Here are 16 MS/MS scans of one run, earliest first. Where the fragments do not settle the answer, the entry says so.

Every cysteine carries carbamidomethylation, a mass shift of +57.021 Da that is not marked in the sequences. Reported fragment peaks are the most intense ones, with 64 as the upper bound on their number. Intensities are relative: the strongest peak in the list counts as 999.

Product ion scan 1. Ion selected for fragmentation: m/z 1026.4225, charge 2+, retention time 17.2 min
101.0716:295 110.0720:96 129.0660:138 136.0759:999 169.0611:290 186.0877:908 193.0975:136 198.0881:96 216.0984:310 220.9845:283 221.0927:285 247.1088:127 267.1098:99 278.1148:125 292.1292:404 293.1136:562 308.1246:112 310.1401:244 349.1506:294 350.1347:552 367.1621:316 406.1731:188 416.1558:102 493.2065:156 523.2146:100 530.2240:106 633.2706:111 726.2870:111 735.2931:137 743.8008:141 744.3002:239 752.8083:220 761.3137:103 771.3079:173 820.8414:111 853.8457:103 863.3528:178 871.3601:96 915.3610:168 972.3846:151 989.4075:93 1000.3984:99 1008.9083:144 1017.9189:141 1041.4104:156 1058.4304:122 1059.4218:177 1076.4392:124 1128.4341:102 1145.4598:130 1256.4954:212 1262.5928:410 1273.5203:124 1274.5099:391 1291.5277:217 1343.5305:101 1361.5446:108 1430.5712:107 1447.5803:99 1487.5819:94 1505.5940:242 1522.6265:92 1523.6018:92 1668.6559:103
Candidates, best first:
- QSSYGQHGSGSSQSSGYGQY (prob. 0.90)
Modified residues: none; Chemical formula: C84H118N26O35; Species: Homo sapiens
Ions assigned: imm. Y = 136.0759, internal GQ = 186.0877, y2-NH3 = 293.1136, y3-NH3 = 350.1347, y2-H2O = 292.1292, b13-NH3 = 1274.5099, y3 = 367.1621, b2 = 216.0984, a1 = 101.0716, y3-H2O = 349.1506, internal YG = 221.0927, y2 = 310.1401, b16-NH3 = 1505.5940, b16-H2O(2+) = 752.8083, b13 = 1291.5277, internal GYGQ = 406.1731, b11-NH3 = 1059.4218, b7-NH3 = 771.3079, b9-NH3 = 915.3610, b10-NH3 = 972.3846, precursor-NH3(2+) = 1017.9189, internal YG-CO = 193.0975, b12-H2O = 1145.4598, internal GYG = 278.1148, b13-H2O = 1273.5203, b11 = 1076.4392, b11-H2O = 1058.4304, internal SYG = 308.1246, b6-H2O = 633.2706, b14-NH3 = 1361.5446, y4 = 530.2240, b17-NH3 = 1668.6559, y7 = 761.3137, b5 = 523.2146, b15-H2O = 1447.5803, y8-H2O = 871.3601, imm. H = 110.0720, b2-H2O = 198.0881, b10 = 989.4075, b16 = 1522.6265

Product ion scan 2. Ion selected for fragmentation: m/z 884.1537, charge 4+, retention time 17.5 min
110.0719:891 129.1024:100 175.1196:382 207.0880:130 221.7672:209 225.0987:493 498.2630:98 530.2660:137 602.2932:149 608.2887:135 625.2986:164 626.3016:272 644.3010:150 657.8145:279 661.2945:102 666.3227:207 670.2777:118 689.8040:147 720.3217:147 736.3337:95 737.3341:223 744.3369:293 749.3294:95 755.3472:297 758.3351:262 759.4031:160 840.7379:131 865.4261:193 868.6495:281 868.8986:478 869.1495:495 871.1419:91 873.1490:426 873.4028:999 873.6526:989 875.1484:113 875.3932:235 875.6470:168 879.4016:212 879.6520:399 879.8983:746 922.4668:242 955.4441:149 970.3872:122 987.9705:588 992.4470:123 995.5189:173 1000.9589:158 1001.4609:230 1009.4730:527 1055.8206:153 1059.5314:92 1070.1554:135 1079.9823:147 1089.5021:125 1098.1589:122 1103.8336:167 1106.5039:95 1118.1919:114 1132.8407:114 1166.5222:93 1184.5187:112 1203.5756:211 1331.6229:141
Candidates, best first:
- HSTSQEGQDTIHGHPGSSSGGRQ[Deamidated]GSHYEQLVDR as its M+1 isotope (prob. 0.90)
Modified residues: deamidation on Q23; Chemical formula: C143H218N50O56; Species: Homo sapiens
Ions assigned: imm. H = 110.0719, precursor-NH3(4+) M+1 = 879.8983, y19(2+) = 1009.4730, b2 = 225.0987, precursor-NH3(4+) = 879.6520, y1 = 175.1196, y11-H2O(2+) = 657.8145, b14(2+) = 758.3351, y7 = 922.4668, y19-NH3(2+) M+1 = 1001.4609, precursor-H2O(4+) = 879.4016, y10 = 1203.5756, y6 = 759.4031, y19-NH3(2+) = 1000.9589, y10(2+) = 602.2932, b13(2+) = 689.8040, y8(2+) = 530.2660, b2-H2O = 207.0880, b9 = 970.3872, b6 = 670.2777, b11 = 1184.5187, b12(2+) = 661.2945, y21(2+) = 1106.5039, b14-H2O(2+) = 749.3294, y8 = 1059.5314

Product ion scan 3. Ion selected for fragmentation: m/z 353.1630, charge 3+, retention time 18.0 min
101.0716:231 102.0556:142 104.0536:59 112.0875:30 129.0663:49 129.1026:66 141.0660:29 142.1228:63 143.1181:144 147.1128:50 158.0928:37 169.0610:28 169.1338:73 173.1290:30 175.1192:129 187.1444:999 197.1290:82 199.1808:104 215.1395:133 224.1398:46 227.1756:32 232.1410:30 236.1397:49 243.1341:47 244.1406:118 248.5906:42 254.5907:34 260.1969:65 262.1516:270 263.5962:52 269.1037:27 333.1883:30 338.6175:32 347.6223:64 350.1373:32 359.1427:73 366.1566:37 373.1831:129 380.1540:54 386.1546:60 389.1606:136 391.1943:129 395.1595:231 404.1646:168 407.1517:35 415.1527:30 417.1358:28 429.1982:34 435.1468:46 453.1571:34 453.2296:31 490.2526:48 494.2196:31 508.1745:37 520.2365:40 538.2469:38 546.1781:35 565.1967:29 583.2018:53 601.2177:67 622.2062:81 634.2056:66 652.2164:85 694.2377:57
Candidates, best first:
- TLLEGEESR plus an aluminium ion in place of three protons (+23.958 Da), site not determined (prob. 0.90)
Species: Homo sapiens
Ions assigned: a2 = 187.1444, y2 = 262.1516, imm. E = 102.0556, b2 = 215.1395, y3-H2O = 373.1831, y3 = 391.1943, y1 = 175.1192, y2-H2O = 244.1406, b2-H2O = 197.1290, y4 = 520.2365, b5 = 538.2469, y1-NH3 = 158.0928, internal LE[Cation:Al]GE = 453.1571, imm. R-NH3 = 112.0875

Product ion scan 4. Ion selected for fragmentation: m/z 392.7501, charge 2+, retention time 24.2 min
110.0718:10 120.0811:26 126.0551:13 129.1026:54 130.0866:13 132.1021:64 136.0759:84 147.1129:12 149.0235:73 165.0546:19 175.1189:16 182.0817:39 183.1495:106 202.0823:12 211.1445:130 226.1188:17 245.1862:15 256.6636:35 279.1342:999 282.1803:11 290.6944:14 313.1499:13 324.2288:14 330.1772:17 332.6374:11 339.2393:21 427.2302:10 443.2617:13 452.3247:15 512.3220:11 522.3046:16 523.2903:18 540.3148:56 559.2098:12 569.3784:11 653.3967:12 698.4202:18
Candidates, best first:
- SNKPIIL (prob. 0.85)
Modified residues: none; Chemical formula: C36H65N9O10
Ions assigned: y1 = 132.1021, b5 = 540.3148, b5-NH3 = 523.2903, b3 = 330.1772, b5-H2O = 522.3046, y2 = 245.1862, b3-NH3 = 313.1499, b2 = 202.0823, b6 = 653.3967, a5 = 512.3220, b4 = 427.2302

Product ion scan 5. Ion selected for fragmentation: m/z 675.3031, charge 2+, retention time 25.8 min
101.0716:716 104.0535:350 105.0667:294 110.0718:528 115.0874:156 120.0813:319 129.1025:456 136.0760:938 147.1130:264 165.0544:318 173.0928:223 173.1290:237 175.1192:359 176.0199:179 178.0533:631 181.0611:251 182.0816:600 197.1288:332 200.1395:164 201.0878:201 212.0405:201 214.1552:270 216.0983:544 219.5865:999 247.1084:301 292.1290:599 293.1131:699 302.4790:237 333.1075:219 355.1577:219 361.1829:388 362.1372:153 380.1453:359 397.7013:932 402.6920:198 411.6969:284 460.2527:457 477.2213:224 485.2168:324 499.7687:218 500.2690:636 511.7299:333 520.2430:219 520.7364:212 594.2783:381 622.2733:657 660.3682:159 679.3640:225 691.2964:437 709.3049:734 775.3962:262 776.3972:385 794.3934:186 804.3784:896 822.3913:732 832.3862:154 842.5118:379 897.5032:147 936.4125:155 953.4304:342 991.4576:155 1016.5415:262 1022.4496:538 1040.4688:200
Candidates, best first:
- AEFHHSIMSQY (prob. 0.99)
Modified residues: none; Chemical formula: C60H84N16O18S; Species: Homo sapiens
Ions assigned: imm. Y = 136.0760, b7-H2O = 804.3784, b6 = 709.3049, b7 = 822.3913, imm. Q = 101.0716, y2-NH3 = 293.1131, b5 = 622.2733, y1 = 182.0816, y2-H2O = 292.1290, internal SQ = 216.0983, b9-H2O = 1022.4496, imm. H = 110.0718, b6-H2O = 691.2964, a5 = 594.2783, y3-NH3 = 380.1453, imm. M = 104.0535, b8 = 953.4304, b9-H2O(2+) = 511.7299, b4 = 485.2168, imm. F = 120.0813, b7(2+) = 411.6969, b8(2+) = 477.2213, a2 = 173.0928, b6(2+) = 355.1577, b9(2+) = 520.7364, b2 = 201.0878, b9 = 1040.4688, b7-H2O(2+) = 402.6920, a7 = 794.3934

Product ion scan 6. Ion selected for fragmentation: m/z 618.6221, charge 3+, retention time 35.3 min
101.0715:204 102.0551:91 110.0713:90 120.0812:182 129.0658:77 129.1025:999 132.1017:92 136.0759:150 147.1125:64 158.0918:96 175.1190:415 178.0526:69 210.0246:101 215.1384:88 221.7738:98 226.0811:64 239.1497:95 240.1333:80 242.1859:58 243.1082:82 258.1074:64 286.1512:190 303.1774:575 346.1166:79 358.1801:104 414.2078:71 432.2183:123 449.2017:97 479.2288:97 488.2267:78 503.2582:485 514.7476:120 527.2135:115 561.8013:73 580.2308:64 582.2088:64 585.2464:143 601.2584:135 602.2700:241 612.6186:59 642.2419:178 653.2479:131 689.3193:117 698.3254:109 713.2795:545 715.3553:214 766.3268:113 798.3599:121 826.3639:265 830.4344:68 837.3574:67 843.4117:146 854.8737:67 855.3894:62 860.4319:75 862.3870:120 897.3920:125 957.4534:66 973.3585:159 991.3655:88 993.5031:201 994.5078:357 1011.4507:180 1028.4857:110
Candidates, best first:
- KQCANLQNAIADAEQR and an aluminium ion in place of three protons (+23.958 Da), position not fixed by the fragments (prob. 0.90)
Species: Homo sapiens
Ions assigned: y2 = 303.1774, y6 = 713.2795, y4 = 503.2582, y1 = 175.1190, y7 = 826.3639, b5 = 602.2700, b6 = 715.3553, imm. Q = 101.0715, y2-NH3 = 286.1512, b2-H2O(2+) = 120.0812, y9 = 1011.4507, y5 = 642.2419, b7 = 843.4117, b5-NH3 = 585.2464, y8 = 897.3920, y3 = 432.2183, b9(2+) = 514.7476, b9 = 1028.4857, b6-NH3 = 698.3254, b6(2+) = 358.1801, y8(2+) = 449.2017, b8(2+) = 479.2288, y1-NH3 = 158.0918, b2-H2O = 239.1497, imm. E = 102.0551, internal QN = 243.1082, b2-NH3 = 240.1333, internal CAN = 346.1166, b4 = 488.2267, y3-H2O = 414.2078, y15-NH3(2+) = 854.8737, b8 = 957.4534, internal EQ = 258.1074, precursor-H2O(3+) = 612.6186

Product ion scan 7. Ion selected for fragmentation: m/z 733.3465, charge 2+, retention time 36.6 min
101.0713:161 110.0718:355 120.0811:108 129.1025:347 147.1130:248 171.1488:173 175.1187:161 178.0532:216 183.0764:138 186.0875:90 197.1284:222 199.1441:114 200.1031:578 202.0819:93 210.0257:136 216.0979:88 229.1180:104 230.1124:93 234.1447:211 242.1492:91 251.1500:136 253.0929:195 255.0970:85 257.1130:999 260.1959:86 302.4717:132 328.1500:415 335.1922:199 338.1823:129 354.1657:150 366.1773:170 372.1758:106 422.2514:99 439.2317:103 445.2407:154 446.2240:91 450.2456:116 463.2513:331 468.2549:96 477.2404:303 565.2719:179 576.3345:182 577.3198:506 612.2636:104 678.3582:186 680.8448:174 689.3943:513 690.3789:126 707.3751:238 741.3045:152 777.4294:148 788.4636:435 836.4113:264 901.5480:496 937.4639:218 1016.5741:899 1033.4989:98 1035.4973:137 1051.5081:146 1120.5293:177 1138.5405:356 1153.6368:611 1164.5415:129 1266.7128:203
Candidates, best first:
- [Formyl]-EVASNTEMIQTSK (prob. 0.90)
Modified residues: formylation on the N-terminus; Chemical formula: C59H100N16O25S; Species: Homo sapiens
Ions assigned: b2 = 257.1130, b3 = 328.1500, y10 = 1138.5405, y1-H2O = 129.1025, y4 = 463.2513, y7 = 836.4113, y1 = 147.1130, y6 = 707.3751, y8 = 937.4639, y2 = 234.1447, y3 = 335.1922, y5 = 576.3345, y10-H2O = 1120.5293, imm. Q = 101.0713, y4-H2O = 445.2407, b7-H2O = 741.3045, y9 = 1051.5081, a2 = 229.1180, b6-H2O = 612.2636, y9-H2O = 1033.4989, y4-NH3 = 446.2240

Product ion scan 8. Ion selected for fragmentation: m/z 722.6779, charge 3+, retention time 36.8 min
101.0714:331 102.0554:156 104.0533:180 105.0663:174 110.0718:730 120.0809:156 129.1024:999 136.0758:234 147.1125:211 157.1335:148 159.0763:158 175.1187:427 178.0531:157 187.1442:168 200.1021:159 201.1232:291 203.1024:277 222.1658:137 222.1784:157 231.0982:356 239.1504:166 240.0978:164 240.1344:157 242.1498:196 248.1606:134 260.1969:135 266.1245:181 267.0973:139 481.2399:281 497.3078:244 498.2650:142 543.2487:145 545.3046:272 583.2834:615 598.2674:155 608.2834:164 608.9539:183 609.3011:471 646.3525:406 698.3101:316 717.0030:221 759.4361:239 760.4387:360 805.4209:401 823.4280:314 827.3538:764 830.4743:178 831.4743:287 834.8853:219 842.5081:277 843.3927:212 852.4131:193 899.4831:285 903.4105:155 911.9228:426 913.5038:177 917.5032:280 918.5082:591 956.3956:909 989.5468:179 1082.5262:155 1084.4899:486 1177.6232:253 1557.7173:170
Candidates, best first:
- [Formyl]-TTIHQLTMQKEEDTSGYR (prob. 0.75)
- TT[Formyl]IHQLTMQKEEDTSGYR (prob. 0.10)
- T[Formyl]TIHQLTMQKEEDTSGYR (prob. 0.05)
These differ only in where the modification sits.
Species: Homo sapiens
Ions assigned under the best match: y8 = 956.3956, y7 = 827.3538, imm. H = 110.0718, y5 = 583.2834, y9 = 1084.4899, b5 = 609.3011, y1 = 175.1187, y15(2+) = 911.9228, b7-H2O = 805.4209, b2 = 231.0982, imm. Q = 101.0714, y6 = 698.3101, b7 = 823.4280, b4 = 481.2399, a2 = 203.1024, imm. Y = 136.0758, precursor-NH3(3+) = 717.0030, y14-NH3(2+) = 834.8853, y14(2+) = 843.3927, internal QL = 242.1498, internal HQ = 266.1245, imm. M = 104.0533, y13 = 1557.7173, y15(3+) = 608.2834, a1 = 102.0554, b9 = 1082.5262, y10-NH3(2+) = 598.2674, y15-NH3(2+) = 903.4105

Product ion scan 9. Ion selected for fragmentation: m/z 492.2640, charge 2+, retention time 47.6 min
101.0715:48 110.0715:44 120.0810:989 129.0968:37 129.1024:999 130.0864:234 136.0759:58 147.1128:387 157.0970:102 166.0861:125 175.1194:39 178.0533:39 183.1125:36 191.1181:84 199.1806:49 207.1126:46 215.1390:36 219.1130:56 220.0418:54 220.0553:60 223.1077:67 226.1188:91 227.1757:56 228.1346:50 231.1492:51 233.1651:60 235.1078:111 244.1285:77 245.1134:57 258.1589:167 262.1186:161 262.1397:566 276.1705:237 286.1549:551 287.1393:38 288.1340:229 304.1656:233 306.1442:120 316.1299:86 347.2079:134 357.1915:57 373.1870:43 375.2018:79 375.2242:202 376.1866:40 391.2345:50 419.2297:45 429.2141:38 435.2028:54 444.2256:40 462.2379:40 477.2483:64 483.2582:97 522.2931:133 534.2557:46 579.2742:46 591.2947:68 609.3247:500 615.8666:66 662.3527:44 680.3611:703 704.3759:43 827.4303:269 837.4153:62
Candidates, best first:
- [Carbamyl]-FLASIFDK (prob. 0.70)
- [Carbamyl]-FLASFIDK (prob. 0.10)
The order of two neighbouring residues is in doubt.
Ions assigned under the best match: y1-H2O = 129.1024, imm. F = 120.0810, y6 = 680.3611, y2 = 262.1397, b2-H2O = 286.1549, y5 = 609.3247, y1 = 147.1128, a2 = 276.1705, y1-NH3 = 130.0864, b2 = 304.1656, a3 = 347.2079, y4 = 522.2931, precursor-H2O(2+) = 483.2582, b3 = 375.2018, y2-H2O = 244.1285, b7 = 837.4153, y2-NH3 = 245.1134, b3-H2O = 357.1915, internal ASIF = 419.2297, y6-H2O = 662.3527, b6-H2O = 704.3759, b4 = 462.2379, internal IFD = 376.1866, b4-H2O = 444.2256

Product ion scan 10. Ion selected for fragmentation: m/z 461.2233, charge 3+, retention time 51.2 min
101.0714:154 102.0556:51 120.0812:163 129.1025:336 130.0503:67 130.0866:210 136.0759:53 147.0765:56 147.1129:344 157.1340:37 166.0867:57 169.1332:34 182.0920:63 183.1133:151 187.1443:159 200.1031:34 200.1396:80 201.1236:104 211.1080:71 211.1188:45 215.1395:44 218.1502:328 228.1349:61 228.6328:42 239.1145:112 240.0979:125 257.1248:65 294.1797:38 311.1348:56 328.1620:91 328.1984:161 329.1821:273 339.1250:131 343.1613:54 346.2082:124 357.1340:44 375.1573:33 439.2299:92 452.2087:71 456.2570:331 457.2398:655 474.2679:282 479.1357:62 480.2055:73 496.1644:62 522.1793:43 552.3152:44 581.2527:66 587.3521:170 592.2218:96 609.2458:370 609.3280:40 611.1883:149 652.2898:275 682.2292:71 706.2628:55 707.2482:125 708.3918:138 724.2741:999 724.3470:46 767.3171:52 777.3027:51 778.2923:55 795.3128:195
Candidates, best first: none found

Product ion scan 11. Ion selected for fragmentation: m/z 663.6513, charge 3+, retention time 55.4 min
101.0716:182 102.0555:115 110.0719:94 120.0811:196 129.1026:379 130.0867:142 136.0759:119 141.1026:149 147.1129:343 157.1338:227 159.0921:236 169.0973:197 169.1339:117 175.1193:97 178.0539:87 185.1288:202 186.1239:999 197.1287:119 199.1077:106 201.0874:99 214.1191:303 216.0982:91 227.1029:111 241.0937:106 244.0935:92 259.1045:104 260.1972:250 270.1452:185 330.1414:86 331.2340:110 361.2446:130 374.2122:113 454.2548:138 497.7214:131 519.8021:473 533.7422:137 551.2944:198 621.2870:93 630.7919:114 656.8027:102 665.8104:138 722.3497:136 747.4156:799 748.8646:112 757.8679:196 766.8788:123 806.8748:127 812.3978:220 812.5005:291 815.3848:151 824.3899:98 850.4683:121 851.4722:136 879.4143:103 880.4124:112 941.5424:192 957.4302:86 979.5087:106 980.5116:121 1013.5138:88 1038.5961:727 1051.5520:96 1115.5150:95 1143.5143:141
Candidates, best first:
- NVQDAIADAEQRGEHALK with an aluminium ion in place of three protons (+23.958 Da) (unlocalised) (prob. 0.40)
Ions assigned: a2 = 186.1239, y1-H2O = 129.1026, y1 = 147.1129, b2 = 214.1191, y2 = 260.1972, y14-H2O(2+) = 757.8679, imm. Q = 101.0716, y15-H2O(2+) = 815.3848, y1-NH3 = 130.0867, y12-H2O(2+) = 665.8104, y13-H2O(2+) = 722.3497, y14(2+) = 766.8788, imm. E = 102.0555, y3 = 331.2340, y16-H2O(2+) = 879.4143, y15(2+) = 824.3899, imm. H = 110.0719

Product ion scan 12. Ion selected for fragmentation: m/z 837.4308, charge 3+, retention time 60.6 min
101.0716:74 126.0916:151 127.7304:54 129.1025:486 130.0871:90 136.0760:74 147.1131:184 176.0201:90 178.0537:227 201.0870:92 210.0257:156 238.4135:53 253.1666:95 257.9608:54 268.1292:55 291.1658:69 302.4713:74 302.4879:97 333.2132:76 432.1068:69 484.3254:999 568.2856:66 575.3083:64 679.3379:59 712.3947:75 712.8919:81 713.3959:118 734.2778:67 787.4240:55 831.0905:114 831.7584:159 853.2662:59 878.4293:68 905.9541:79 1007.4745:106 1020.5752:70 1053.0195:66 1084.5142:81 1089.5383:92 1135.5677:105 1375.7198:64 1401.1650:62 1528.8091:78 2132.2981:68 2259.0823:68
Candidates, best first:
- KTLDELSQGTTTVKEVAEMDSVK as its M+1 isotope (prob. 0.90)
Modified residues: none; Chemical formula: C105H181N27O41S; Species: Homo sapiens
Ions assigned: y1-H2O = 129.1025, y1 = 147.1131, precursor-H2O(3+) = 831.0905, y9 = 1007.4745, y10 = 1135.5677, y1-NH3 = 130.0871, y3 = 333.2132, imm. Q = 101.0716, y8 = 878.4293, y10(2+) = 568.2856, b7 = 787.4240

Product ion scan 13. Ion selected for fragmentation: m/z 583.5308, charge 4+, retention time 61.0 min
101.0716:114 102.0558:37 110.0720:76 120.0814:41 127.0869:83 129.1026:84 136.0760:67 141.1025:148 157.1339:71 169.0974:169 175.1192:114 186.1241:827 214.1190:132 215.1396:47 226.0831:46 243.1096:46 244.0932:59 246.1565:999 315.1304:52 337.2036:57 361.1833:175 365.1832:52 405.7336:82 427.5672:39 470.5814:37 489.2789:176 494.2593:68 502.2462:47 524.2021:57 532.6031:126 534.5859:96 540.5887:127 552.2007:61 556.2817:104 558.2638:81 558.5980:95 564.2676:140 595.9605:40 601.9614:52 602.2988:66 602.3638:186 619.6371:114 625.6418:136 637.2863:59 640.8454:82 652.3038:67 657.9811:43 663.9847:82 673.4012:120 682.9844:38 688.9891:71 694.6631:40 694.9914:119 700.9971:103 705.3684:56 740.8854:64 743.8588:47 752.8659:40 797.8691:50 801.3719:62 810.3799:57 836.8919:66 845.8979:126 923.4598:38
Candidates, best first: unassigned

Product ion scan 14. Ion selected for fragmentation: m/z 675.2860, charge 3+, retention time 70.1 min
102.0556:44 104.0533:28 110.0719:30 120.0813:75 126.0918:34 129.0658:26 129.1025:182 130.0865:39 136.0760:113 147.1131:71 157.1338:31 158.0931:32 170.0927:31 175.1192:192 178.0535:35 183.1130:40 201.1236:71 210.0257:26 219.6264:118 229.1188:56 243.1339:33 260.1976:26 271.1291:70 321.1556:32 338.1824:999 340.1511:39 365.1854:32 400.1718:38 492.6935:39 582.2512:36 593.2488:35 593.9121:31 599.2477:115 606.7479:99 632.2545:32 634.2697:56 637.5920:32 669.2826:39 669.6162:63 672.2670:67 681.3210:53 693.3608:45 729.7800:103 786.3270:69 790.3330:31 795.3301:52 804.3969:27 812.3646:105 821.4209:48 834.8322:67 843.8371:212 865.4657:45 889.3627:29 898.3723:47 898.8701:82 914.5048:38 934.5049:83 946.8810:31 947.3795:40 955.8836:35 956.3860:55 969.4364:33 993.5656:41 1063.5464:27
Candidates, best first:
- LDSELKNMQDMVEDYR, carrying a calcium ion in place of two protons (+37.947 Da) at an undetermined site (prob. 0.90)
Species: Homo sapiens
Ions assigned: y2 = 338.1824, b14(2+) = 843.8371, y1 = 175.1192, y14(3+) = 599.2477, imm. Y = 136.0760, y6 = 812.3646, b10(2+) = 606.7479, y14(2+) M+1 = 898.8701, a2 = 201.1236, b13(2+) = 786.3270, b11(2+) = 672.2670, b14-H2O(2+) = 834.8322, precursor-NH3(3+) = 669.6162, b2 = 229.1188, y15(2+) M+1 = 956.3860, y5 = 681.3210, y6-NH3 = 795.3301, y14(2+) = 898.3723, imm. E = 102.0556, y15-H2O(2+) M+1 = 947.3795, precursor-H2O(3+) = 669.2826, y4 = 582.2512, y15(2+) = 955.8836, internal EL = 243.1339, y1-NH3 = 158.0931, y2-NH3 = 321.1556, y15(3+) = 637.5920, y15-H2O(2+) = 946.8810, y12(2+) = 790.3330, y14-H2O(2+) = 889.3627, imm. M = 104.0533

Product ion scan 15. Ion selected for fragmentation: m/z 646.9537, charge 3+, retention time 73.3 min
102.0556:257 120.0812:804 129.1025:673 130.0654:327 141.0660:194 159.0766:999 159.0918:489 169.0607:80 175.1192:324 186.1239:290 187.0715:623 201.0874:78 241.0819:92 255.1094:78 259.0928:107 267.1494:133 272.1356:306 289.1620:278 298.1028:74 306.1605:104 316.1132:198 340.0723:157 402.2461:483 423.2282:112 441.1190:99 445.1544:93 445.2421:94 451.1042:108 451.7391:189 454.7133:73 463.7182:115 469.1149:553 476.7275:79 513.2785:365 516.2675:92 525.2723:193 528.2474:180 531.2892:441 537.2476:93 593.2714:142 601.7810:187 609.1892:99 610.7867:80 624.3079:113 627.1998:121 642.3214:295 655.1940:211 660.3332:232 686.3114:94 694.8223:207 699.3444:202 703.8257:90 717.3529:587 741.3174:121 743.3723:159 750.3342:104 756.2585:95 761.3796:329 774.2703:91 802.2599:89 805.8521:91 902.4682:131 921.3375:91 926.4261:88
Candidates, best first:
- DAEEWFFTKTEELNR, carrying an aluminium ion in place of three protons (+23.958 Da) at an undetermined site (prob. 0.90)
Species: Homo sapiens
Ions assigned: a2 = 159.0766, imm. F = 120.0812, b2 = 187.0715, b4 = 469.1149, imm. W = 159.0918, y3 = 402.2461, y4 = 531.2892, y4-H2O = 513.2785, y6 = 761.3796, y1 = 175.1192, y2-NH3 = 272.1356, y5-H2O = 642.3214, y2 = 289.1620, imm. E = 102.0556, y5 = 660.3332, b5 = 655.1940, b3 = 316.1132, y6-H2O = 743.3723, a5 = 627.1998, b4-H2O = 451.1042, internal EE = 259.0928, a4 = 441.1190, y7(2+) = 445.2421, internal EE-H2O = 241.0819, a6 = 774.2703, b6 = 802.2599, b2-H2O = 169.0607, internal AE = 201.0874, b3-H2O = 298.1028

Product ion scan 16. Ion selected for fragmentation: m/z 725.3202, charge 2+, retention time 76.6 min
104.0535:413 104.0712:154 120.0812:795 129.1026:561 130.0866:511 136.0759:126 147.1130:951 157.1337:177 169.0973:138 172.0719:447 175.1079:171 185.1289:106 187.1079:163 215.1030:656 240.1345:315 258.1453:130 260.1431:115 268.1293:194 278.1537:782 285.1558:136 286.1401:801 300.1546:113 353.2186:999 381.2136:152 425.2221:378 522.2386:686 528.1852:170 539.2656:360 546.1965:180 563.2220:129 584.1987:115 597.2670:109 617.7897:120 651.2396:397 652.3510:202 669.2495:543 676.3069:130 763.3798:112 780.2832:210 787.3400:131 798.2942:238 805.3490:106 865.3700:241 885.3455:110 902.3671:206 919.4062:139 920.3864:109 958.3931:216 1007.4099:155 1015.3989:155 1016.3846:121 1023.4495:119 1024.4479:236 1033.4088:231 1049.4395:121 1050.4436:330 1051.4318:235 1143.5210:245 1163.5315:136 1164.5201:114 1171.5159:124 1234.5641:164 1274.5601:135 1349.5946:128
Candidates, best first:
- VDALMDEINFMK with an aluminium ion in place of three protons (+23.958 Da) (unlocalised) (prob. 0.90)
Species: Homo sapiens
Ions assigned: y1 = 147.1130, b3 = 286.1401, imm. F = 120.0812, y2 = 278.1537, y4-NH3 = 522.2386, b2 = 215.1030, y1-H2O = 129.1026, b6 = 669.2495, y1-NH3 = 130.0866, imm. M = 104.0535, b6-H2O = 651.2396, y3 = 425.2221, y4 = 539.2656, b7 = 798.2942, y8-H2O = 1033.4088, b7-H2O = 780.2832, y7-H2O = 902.3671, y5 = 652.3510, b3-H2O = 268.1293, internal AL-CO = 157.1337, a2 = 187.1079, b9-H2O = 1007.4099, b4-H2O = 381.2136, a3 = 258.1453, y2-H2O = 260.1431, internal DAL = 300.1546, y6-H2O = 763.3798, y7 = 920.3864, internal AL = 185.1289

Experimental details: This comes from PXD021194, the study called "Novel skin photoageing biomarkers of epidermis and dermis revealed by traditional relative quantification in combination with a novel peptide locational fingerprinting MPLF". The sample derives from Homo sapiens. Sample conditions: material: skin epidermis. Protease: trypsin. Recorded with HCD fragmentation (instrument: Q Exactive).